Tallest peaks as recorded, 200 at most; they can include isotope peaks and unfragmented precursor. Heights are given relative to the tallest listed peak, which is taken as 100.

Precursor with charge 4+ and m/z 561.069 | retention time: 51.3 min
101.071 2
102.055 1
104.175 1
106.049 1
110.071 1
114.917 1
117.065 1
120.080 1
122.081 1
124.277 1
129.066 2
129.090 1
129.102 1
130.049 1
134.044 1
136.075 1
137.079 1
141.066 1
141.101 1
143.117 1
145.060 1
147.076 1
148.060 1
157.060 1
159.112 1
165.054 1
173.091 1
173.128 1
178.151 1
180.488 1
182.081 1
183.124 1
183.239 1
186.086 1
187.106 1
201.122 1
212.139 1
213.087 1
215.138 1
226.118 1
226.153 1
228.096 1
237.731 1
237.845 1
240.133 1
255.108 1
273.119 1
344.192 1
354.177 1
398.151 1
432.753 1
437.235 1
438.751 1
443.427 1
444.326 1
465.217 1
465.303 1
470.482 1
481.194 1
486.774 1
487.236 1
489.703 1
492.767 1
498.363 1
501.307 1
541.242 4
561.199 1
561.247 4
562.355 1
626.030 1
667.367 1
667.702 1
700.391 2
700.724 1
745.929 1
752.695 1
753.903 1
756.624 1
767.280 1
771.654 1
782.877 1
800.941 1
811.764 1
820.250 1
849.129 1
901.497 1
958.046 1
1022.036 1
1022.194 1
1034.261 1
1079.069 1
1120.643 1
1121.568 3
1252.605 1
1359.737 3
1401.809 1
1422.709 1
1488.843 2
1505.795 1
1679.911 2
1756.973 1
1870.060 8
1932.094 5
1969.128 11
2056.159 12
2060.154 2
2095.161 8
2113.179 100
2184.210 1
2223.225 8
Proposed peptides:
1. GAGSVLRIQPLRVQRDEAIY (confidence 0.90)
Modified residues: none
Theoretical neutral mass: 2240.2389 Da
Share of listed intensity explained: 76%
Bonds covered: 9 of 19
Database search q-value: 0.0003
Residues the ladder does not order: I8-Q9, P10-I19
Matched peaks: {"101.071": "a2", "102.055": "Imm-E", "117.065": "int GS-CO", "129.066": "b2", "136.075": "Imm-Y", "137.079": "Imm-Y M+1", "145.060": "int GS", "159.112": "int SV-CO", "182.081": "y1", "186.086": "b3", "187.106": "int SV", "226.118": "int QP", "255.108": "b4-H2O", "273.119": "b4", "354.177": "b5-H2O", "432.753": "b9-H2O²⁺", "800.941": "y13²⁺", "1359.737": "y11", "1756.973": "y14", "1870.060": "y15", "1969.128": "y16", "2056.159": "y17", "2060.154": "b19", "2095.161": "y18-H2O", "2113.179": "y18", "2184.210": "y19"}

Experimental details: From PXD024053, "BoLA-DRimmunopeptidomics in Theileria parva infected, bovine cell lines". Species sampled: Bos taurus. The peptides were not produced by a protease digestion step.